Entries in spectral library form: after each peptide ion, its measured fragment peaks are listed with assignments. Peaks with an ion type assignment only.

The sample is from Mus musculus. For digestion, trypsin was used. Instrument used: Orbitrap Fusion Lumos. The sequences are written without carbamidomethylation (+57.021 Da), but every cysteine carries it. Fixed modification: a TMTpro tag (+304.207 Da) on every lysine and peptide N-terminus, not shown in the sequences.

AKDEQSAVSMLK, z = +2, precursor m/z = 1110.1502
305.22 [449] (intact tag)
451.32 [801] (y1)
564.41 [410] (y2)
634.36 [274] (b6++)
753.93 [296] (b9-H2O++)
782.48 [630] (y4)
923.58 [999] (b3)
1052.62 [317] (b4)
1338.77 [345] (b7)
Confidence: firm